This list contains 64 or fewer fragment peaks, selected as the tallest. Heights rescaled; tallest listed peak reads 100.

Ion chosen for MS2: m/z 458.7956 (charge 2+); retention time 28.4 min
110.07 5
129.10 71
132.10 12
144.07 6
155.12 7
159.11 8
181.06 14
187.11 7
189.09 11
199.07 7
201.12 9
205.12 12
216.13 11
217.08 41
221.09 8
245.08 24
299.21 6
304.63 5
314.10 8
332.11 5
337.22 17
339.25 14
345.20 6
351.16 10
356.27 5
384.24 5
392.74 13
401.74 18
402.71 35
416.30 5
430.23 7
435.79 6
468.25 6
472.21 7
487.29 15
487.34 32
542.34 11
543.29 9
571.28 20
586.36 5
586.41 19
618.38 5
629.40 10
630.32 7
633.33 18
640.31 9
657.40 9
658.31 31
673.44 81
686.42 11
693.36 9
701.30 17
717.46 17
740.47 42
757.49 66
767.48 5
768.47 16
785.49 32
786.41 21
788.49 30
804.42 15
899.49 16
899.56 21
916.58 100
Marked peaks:
132.10 → y1
299.21 → b3
384.24 → b8-H2O++
618.38 → y6
629.40 → b6
686.42 → b7
717.46 → y7
757.49 → a8
767.48 → b8-H2O
768.47 → b8-NH3
785.49 → b8
788.49 → y8
916.58 → parent
Interpretation: KAVKTTGVL
Confidence: fairly confident
Next best: none in contention
Mods: none
Molecular formula: C41H77N11O12
Calculated monoisotopic mass: 915.5753 Da
Mass error: +1.4 ppm
Backbone bonds with an ion: 6 of 8
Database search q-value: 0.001
Organism: Homo sapiens
Order not shown by the fragments: K4-T6
Likely co-fragmented peptide: DESVARKL [z=2] - b2 245.08, b3 332.11, y3 416.30, y4 487.34, y5 586.41, b6 658.31, y6 673.44, b7 786.41

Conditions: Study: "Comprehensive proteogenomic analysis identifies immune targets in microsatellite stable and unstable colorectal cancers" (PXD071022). Source organism: Homo sapiens. Experimental condition: material: primary tumor tissue (large intestine); clinical group: colorectal adenocarcinoma; extract: HLA class I peptides (W6/32 immunoprecipitation). Protease treatment was omitted before the peptides were measured. Mass spectrometer used: Orbitrap Ascend.